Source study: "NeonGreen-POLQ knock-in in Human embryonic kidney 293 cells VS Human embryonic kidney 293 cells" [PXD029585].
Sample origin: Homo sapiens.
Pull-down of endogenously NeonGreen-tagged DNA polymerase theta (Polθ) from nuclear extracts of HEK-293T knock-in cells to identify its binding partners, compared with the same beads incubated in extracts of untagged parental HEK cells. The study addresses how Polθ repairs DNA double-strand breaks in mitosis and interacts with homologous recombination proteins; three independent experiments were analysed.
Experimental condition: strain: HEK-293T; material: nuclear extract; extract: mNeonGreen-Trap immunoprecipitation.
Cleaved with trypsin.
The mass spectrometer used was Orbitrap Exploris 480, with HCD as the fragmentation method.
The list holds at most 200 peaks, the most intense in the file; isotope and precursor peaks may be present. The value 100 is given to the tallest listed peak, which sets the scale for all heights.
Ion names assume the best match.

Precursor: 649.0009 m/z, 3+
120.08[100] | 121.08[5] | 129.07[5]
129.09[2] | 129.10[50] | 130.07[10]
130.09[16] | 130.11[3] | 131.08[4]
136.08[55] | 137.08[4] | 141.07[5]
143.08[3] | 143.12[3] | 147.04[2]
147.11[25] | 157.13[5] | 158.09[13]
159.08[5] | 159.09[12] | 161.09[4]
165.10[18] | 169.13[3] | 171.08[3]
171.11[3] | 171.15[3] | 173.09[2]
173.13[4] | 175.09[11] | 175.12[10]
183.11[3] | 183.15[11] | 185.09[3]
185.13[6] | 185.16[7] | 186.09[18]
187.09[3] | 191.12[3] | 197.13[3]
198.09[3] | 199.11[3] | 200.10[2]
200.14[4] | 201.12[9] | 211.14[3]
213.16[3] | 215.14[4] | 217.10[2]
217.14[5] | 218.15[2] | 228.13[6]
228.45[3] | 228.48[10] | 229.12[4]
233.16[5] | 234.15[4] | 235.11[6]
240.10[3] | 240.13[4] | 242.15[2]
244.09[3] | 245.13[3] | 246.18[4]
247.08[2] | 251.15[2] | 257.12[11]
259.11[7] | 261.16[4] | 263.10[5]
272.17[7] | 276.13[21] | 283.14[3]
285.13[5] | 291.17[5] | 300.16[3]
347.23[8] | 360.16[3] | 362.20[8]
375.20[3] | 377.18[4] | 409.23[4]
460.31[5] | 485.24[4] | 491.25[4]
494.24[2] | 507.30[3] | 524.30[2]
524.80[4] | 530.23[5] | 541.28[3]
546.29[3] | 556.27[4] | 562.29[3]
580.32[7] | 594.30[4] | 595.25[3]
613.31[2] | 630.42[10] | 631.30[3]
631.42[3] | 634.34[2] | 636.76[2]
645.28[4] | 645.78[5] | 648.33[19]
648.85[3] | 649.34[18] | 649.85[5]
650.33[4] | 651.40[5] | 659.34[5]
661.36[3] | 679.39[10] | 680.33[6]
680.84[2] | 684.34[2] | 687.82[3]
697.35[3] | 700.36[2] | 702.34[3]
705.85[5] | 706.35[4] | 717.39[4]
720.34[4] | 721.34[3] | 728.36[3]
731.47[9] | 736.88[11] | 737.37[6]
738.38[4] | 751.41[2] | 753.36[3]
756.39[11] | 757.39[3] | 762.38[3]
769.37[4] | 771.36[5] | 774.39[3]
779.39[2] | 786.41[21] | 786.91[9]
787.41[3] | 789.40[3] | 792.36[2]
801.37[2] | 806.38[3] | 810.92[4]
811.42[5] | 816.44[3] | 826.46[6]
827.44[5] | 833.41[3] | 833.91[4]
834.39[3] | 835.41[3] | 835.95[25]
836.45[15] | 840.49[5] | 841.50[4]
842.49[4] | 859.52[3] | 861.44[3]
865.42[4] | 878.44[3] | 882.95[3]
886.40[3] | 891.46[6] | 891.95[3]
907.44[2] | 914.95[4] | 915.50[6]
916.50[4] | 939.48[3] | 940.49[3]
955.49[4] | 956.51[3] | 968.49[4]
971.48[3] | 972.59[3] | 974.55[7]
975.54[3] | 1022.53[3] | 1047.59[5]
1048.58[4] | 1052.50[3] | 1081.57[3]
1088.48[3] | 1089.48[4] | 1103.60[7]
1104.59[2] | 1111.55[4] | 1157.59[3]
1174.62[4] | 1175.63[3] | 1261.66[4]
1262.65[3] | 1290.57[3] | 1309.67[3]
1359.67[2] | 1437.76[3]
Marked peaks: y1 +K = 147.11, y2 +V = 246.18, y3 +T = 347.23, y4 +L = 460.31, y6 +GL = 630.42, y7 +T = 731.47, y8 +Q = 859.52, y9 +D = 974.55, y10 +E = 1103.60, y11 +A = 1174.62, y12 +S = 1261.66, b2 +NA = 186.09, b3 +A = 257.12, b5 +LD = 485.24, b6 +A = 556.27, b7 +Q = 684.34, b8 +S = 771.36, y1-H2O = 129.10, y1-NH3 = 130.09, y8-NH3 = 842.49, y11-NH3 = 1157.59, y15-H2O(2+) = 779.39, y16-H2O(2+) = 835.95, b3-NH3 = 240.10, b8-H2O = 753.36, a2 = 158.09, int ALD = 300.16, y1-H2O isotope = 130.11, b2 isotope = 187.09, y6 isotope = 631.42, y16-H2O(2+) isotope = 836.45, y11 isotope = 1175.63, y12 isotope = 1262.65
Candidates: {"NAALDAQSAEDQTGLLTVK": "99%"}
Mods: none | Theoretical neutral mass: 1943.9800 Da | Precursor mass error: +0.4 ppm | Protein match: Zinc finger protein with KRAB and SCAN domains 4 (ZKSCAN4, Q969J2) | Location: 8-26 | Measured neutral mass: 1943.981 Da
Likely co-fragmented peptide: FQVVINGREFPPAEAGSK [z=3] - y2 = 234.15, b2 = 276.13, y3 = 291.17, y4 = 362.20, b3 = 375.20, y6 = 562.29, y8 = 756.39, y13 = 1359.67